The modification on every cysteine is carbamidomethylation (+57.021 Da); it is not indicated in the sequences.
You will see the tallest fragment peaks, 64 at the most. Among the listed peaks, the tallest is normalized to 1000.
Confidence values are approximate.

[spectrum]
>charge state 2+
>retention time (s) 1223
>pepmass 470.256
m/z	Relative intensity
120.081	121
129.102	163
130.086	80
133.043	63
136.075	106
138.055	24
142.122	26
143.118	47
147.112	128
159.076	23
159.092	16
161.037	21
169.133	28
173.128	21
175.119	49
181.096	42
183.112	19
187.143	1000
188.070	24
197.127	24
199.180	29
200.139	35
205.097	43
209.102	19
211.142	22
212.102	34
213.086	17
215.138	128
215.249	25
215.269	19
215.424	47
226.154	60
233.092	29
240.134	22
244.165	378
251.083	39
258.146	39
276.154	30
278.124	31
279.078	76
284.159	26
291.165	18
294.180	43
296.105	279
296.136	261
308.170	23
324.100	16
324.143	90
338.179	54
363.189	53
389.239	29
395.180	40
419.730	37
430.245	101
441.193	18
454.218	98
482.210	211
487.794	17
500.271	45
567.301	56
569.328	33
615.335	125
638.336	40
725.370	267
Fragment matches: y1 +K = 147.112; y2 +P = 244.165; y3 +W = 430.245; y4 +H = 567.301; y5 +A = 638.336; y6 +S = 725.370; y6^2 = 363.189; y7^2 +L = 419.730; b2 +TL = 215.138; y1-H2O = 129.102; y1-NH3 = 130.086; y2-H2O = 226.154; b2-H2O = 197.127; a2 = 187.143; SA internal = 159.076; AH internal = 209.102; SAH-H2O internal = 278.124; SAH internal = 296.136; HW internal = 324.143; AHW internal = 395.180; SAHW internal = 482.210; imm(W) = 159.092
Possible peptides:
1. TLSAHWPK - confident, 99%
Modifications: none; Chemical formula: C44H66N12O11; Monoisotopic mass: 938.4974 Da; Source protein: Mucin-2 (Fcgbpl1, E9PVG8); Position in protein: 1721-1728; Protein's organism: Mus musculus; Specificity: one end was not made by the enzyme; Order taken from the database: none

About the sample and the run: Sample source (organism): Mus musculus. Recorded for this sample: material: prostate tissue small extracellular vesicles; extract: ultracentrifugation with iodixanol density cushion. Enzyme: trypsin. Note that the data were acquired on Q Exactive HF with HCD fragmentation.